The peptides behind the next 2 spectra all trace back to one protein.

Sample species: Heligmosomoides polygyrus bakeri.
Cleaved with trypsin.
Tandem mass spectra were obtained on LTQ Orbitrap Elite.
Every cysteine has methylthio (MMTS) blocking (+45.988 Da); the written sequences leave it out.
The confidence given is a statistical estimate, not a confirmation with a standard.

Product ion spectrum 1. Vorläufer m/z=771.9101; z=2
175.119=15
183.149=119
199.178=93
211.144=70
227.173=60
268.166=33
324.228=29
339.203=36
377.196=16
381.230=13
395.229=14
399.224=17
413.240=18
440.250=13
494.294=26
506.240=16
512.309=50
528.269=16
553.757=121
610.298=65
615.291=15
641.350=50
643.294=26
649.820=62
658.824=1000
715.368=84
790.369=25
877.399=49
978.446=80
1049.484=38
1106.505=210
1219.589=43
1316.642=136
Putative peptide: ILPIGATSFHEAMR
Chance of being right: 99%
Alternative assignments: nothing close
What each peak is: 175.12 y1 +R, 377.20 y3 +AM, 506.24 y4 +E, 643.29 y5 +H, 790.37 y6 +F, 877.40 y7 +S, 978.45 y8 +T, 1049.48 y9 +A, 1106.51 y10 +G, 553.76 y10^2, 1219.59 y11 +I, 610.30 y11^2, 1316.64 y12 +P, 658.82 y12^2, 715.37 y13^2 +L, 227.17 b2 +IL, 324.23 b3 +P, 649.82 y12-H2O^2, 199.18 a2, 183.15 internal LP-CO, 211.14 internal LP, 268.17 internal PIG, 339.20 internal PIGA, 440.25 internal PIGAT

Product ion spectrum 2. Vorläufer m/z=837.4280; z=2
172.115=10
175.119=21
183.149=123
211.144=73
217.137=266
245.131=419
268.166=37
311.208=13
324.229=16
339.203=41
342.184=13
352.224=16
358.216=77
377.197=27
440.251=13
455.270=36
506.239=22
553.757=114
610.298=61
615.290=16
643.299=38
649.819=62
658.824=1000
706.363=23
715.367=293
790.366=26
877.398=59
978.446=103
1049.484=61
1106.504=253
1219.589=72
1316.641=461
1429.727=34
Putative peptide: MILPIGATSFHEAMR
Chance of being right: 99%
Alternative assignments: nothing close
What each peak is: 175.12 y1 +R, 377.20 y3 +AM, 506.24 y4 +E, 643.30 y5 +H, 790.37 y6 +F, 877.40 y7 +S, 978.45 y8 +T, 1049.48 y9 +A, 1106.50 y10 +G, 553.76 y10^2, 1219.59 y11 +I, 610.30 y11^2, 1316.64 y12 +P, 658.82 y12^2, 1429.73 y13 +L, 715.37 y13^2, 245.13 b2 +MI, 358.22 b3 +L, 455.27 b4 +P, 649.82 y12-H2O^2, 706.36 y13-H2O^2, 217.14 a2, 183.15 internal LP-CO, 211.14 internal LP, 268.17 internal PIG, 324.23 internal ILP, 339.20 internal PIGA, 440.25 internal PIGAT

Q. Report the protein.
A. Enolase (HPBE_LOCUS19274, A0A183GB30).

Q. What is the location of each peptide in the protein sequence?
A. MILPIGATSFHEAMR (169-183), ILPIGATSFHEAMR (170-183).

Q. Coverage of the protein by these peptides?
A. The covered part amounts to 15 of 402 residues (4%).